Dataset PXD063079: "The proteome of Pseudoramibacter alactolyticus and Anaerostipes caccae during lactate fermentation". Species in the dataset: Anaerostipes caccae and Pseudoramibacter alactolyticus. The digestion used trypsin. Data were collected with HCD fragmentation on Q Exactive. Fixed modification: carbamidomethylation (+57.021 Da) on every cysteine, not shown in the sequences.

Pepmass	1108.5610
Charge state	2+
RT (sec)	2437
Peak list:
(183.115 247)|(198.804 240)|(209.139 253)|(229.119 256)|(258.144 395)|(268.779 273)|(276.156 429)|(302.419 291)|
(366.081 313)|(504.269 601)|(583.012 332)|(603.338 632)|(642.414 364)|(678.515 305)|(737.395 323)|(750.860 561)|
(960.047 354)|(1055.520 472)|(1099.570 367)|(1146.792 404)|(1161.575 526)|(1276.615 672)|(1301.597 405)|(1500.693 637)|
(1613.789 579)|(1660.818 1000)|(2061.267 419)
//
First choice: KAINEGLDVDMDQAIVVEEK
ID confidence: high, 90%
Modified residues: none | Molecular formula: C94H158N24O35S | Monoisotopic mass: 2215.1042 Da | Precursor mass error: +1.5 ppm | Bonds covered: 8 of 19 | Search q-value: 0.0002 | Protein: short-chain-enoyl-CoA hydratase (crt, B0M9N3) | Residues: 209-228 | Protein's organism: Anaerostipes caccae | Residues the ladder does not order: K1-E5, G6-V9, M11-D12, Q13-A14, V17-E18, E19-K20
Fragment assignments: 183.115 b(2)-NH3; 229.119 int(LD); 258.144 y(2)-H2O; 276.156 y(2); 504.269 y(4); 603.338 y(5); 750.860 b(14)++; 1099.570 parent-H2O++; 1161.575 y(10); 1276.615 y(11); 1301.597 b(12); 1500.693 b(14); 1613.789 b(15); 1660.818 y(15)